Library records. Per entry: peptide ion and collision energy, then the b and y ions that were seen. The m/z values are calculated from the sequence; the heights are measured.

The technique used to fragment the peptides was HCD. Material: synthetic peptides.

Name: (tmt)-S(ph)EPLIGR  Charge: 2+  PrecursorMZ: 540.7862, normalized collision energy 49
(175.119,0.860) <y(1)>
(232.140,0.290) <y(2)>
(278.184,0.030) <y(5)(2+)>
(345.224,0.190) <y(3)>
(397.169,0.140) <b(1)>
(458.309,0.100) <y(4)>
(526.211,0.150) <b(2)>
(555.361,1.000) <y(5)>
(623.264,0.040) <b(3)>
(684.404,0.060) <y(6)>
(736.348,0.040) <b(4)>

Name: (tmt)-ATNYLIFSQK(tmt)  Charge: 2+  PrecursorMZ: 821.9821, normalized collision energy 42
(301.207,0.580) <b(1)>
(376.276,0.490) <y(1)>
(402.255,0.350) <b(2)>
(504.334,0.180) <y(2)>
(516.298,0.900) <b(3)>
(591.366,0.420) <y(3)>
(679.361,1.000) <b(4)>
(738.435,0.400) <y(4)>
(792.445,0.760) <b(5)>
(851.519,0.180) <y(5)>
(905.529,0.290) <b(6)>
(964.603,0.070) <y(6)>
(1052.598,0.060) <b(7)>
(1127.666,0.020) <y(7)>
(1139.630,0.040) <b(8)>
(1342.757,0.020) <y(9)>

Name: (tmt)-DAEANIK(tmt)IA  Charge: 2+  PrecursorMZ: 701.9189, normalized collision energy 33
(345.197,0.540) <b(1)>
(416.234,0.190) <b(2)>
(545.277,0.350) <b(3)>
(560.397,0.300) <y(3)>
(600.853,1.000) <b(7)(2+)>
(616.314,0.160) <b(4)>
(657.395,0.410) <b(8)(2+)>
(673.481,0.090) <y(4)>
(730.357,0.330) <b(5)>
(787.524,0.070) <y(5)>
(843.441,0.170) <b(6)>
(858.561,0.110) <y(6)>
(987.604,0.050) <y(7)>
(1058.641,0.090) <y(8)>

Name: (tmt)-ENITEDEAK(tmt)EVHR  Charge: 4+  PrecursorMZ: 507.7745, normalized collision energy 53
(175.119,0.280) <y(1)>
(312.178,0.060) <y(2)>
(359.213,0.600) <b(1)>
(411.246,0.060) <y(3)>
(449.277,0.010) <y(5)(2+)>
(473.256,1.000) <b(2)>
(484.796,0.030) <y(6)(2+)>
(540.289,0.030) <y(4)>
(549.317,0.020) <y(7)(2+)>
(586.340,0.110) <b(3)>
(606.830,0.020) <y(8)(2+)>
(687.387,0.030) <b(4)>
(931.457,0.020) <b(6)>

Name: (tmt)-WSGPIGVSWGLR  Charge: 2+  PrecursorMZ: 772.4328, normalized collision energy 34
(175.119,0.560) <y(1)>
(416.250,0.770) <b(1)>
(503.282,0.430) <b(2)>
(531.304,0.180) <y(4)>
(560.303,0.360) <b(3)>
(618.336,0.130) <y(5)>
(770.440,0.260) <b(5)>
(774.426,0.240) <y(7)>
(827.461,0.310) <b(6)>
(926.530,0.350) <b(7)>
(984.562,0.200) <y(9)>
(1013.562,0.310) <b(8)>
(1041.584,0.560) <y(10)>
(1128.616,1.000) <y(11)>
(1256.662,0.300) <b(10)>
(1369.747,0.220) <b(11)>

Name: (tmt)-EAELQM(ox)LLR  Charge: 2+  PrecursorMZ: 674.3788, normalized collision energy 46
(175.119,0.560) <y(1)>
(288.203,0.080) <y(2)>
(359.213,0.310) <b(1)>
(401.287,0.110) <y(3)>
(430.250,0.270) <b(2)>
(559.292,1.000) <b(3)>
(672.377,0.410) <b(4)>
(800.435,0.330) <b(5)>

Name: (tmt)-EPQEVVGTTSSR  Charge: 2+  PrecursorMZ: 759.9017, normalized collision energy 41
(175.119,0.370) <y(1)>
(262.151,0.070) <y(2)>
(349.183,0.070) <y(3)>
(359.213,1.000) <b(1)>
(450.231,0.080) <y(4)>
(456.266,0.080) <b(2)>
(551.278,0.070) <y(5)>
(580.799,0.020) <y(11)(2+)>
(584.324,0.140) <b(3)>
(608.300,0.220) <y(6)>
(707.368,0.200) <y(7)>
(713.367,0.500) <b(4)>
(806.437,0.250) <y(8)>
(812.435,0.340) <b(5)>
(911.504,0.110) <b(6)>
(935.479,0.180) <y(9)>
(968.525,0.070) <b(7)>
(1063.538,0.090) <y(10)>
(1069.573,0.020) <b(8)>
(1160.591,0.910) <y(11)>
(1170.620,0.010) <b(9)>

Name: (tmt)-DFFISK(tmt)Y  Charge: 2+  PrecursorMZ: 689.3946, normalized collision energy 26
(345.197,0.760) <b(1)>
(492.266,0.490) <b(2)>
(539.339,0.140) <y(2)>
(598.858,1.000) <b(6)(2+)>
(626.371,0.840) <y(3)>
(639.334,0.810) <b(3)>
(739.455,0.680) <y(4)>
(752.418,0.650) <b(4)>
(839.450,0.220) <b(5)>
(886.524,0.520) <y(5)>
(1033.592,0.620) <y(6)>

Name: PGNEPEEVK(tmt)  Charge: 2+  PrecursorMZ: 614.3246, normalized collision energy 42
(155.081,0.460) <b(2)>
(269.124,1.000) <b(3)>
(376.276,0.850) <y(1)>
(398.167,0.270) <b(4)>
(415.745,0.080) <y(5)(2+)>
(475.344,0.480) <y(2)>
(604.387,0.430) <y(3)>
(733.429,0.300) <y(4)>
(830.482,1.000) <y(5)>
(1130.589,0.030) <y(8)>

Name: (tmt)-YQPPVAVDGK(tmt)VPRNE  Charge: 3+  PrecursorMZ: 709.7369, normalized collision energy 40
(262.103,0.010) <y(2)>
(393.234,0.530) <b(1)>
(514.806,0.710) <y(7)(2+)>
(515.257,0.100) <y(4)>
(521.292,1.000) <b(2)>
(572.320,0.040) <y(8)(2+)>
(614.326,0.050) <y(5)>
(618.345,0.040) <b(3)>
(621.854,0.020) <y(9)(2+)>
(657.372,0.060) <y(10)(2+)>
(706.907,0.030) <y(11)(2+)>
(755.433,0.150) <y(12)(2+)>
(757.443,0.080) <b(10)(2+)>
(803.959,0.290) <y(13)(2+)>
(806.977,0.030) <b(11)(2+)>
(814.466,0.060) <b(5)>
(885.503,0.060) <b(6)>
(984.572,0.020) <b(7)>
(1028.605,0.150) <y(7)>
(1099.599,0.050) <b(8)>
(1143.632,0.050) <y(8)>
(1156.620,0.010) <b(9)>
(1242.700,0.030) <y(9)>
(1313.737,0.040) <y(10)>
(1509.859,0.030) <y(12)>

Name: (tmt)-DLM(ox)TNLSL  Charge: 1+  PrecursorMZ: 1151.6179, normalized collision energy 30
(345.197,0.631) <b(1)>
(458.281,0.663) <b(2)>
(605.317,0.453) <b(3)>
(706.364,0.316) <b(4)>
(820.407,0.716) <b(5)>
(933.491,1.000) <b(6)>
(1020.523,0.568) <b(7)>